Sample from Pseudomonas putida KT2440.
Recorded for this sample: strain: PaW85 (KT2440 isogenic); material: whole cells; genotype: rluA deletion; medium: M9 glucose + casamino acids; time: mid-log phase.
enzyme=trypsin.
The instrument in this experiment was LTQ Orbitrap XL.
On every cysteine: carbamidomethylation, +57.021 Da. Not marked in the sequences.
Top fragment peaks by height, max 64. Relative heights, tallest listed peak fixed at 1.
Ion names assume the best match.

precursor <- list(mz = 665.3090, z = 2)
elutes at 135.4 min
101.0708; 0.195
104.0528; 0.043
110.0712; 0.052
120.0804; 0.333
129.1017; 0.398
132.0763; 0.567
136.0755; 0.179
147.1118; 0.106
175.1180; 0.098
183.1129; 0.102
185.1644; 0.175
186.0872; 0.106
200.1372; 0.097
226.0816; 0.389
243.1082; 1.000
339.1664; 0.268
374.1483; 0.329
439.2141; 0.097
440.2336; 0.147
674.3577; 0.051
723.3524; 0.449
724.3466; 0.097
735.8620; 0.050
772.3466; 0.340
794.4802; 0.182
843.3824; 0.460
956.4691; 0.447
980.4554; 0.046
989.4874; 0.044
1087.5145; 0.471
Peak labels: 101.0708 immonium Q, 104.0528 immonium M, 120.0804 immonium F, 129.1017 y1-H2O, 136.0755 immonium Y, 147.1118 y1, 226.0816 b2-NH3, 243.1082 b2, 374.1483 b3, 439.2141 y3, 772.3466 y6, 843.3824 y7, 956.4691 y8, 1087.5145 y9
Potential peptides:
- NQMLAGFEYEK (firm, 99%)
Calculated mass: 1328.6071 Da
Precursor mass error: -2.7 ppm
Bonds covered: 6 of 10
Source protein: Predicted Zn-dependent peptidases (PP_5113, Q88CR7)
Neutral mass: 1328.603 Da